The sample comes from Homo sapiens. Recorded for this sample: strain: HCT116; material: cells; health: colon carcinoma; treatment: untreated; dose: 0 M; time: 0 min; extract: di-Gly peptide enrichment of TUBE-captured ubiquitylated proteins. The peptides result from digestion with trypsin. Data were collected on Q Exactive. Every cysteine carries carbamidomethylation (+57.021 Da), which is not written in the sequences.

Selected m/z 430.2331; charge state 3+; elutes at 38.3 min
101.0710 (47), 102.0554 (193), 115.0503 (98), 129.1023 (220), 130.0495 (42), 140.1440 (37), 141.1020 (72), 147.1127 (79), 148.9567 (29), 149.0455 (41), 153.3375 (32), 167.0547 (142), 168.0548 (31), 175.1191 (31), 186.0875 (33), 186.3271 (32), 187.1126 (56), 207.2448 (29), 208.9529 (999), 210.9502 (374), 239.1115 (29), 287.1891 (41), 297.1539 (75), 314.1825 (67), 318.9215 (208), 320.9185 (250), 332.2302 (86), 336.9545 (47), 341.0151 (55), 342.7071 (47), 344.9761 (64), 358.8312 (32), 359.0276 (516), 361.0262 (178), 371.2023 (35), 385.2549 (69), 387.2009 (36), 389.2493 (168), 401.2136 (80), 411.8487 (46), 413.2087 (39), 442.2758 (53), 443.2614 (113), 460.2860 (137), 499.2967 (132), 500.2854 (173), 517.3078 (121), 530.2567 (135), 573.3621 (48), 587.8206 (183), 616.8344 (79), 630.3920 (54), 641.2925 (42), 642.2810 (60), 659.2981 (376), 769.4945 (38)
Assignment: KGQSEEIQK(gg)K (fairly high)
Modifications: a diglycine remnant of ubiquitin on K9
Chemical formula: C53H93N17O20
Error: -0.6 ppm
Intensity explained: 30%
Backbone bonds with an ion: 7 of 9
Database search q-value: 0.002
Protein's organism: Homo sapiens
Neutral mass: 1287.677 Da
Stretches of unproven order: K1-Q3
What each peak is: 147.1127 (y(1)) | 389.2493 (y(2)) | 517.3078 (y(3)) | 630.3920 (y(4)) | 314.1825 (b(3)) | 401.2136 (b(4)) | 530.2567 (b(5)) | 659.2981 (b(6)) | 129.1023 (y(1)-H2O) | 499.2967 (y(3)-H2O) | 500.2854 (y(3)-NH3) | 297.1539 (b(3)-NH3) | 641.2925 (b(6)-H2O) | 101.0710 (imm. Q) | 102.0554 (imm. E)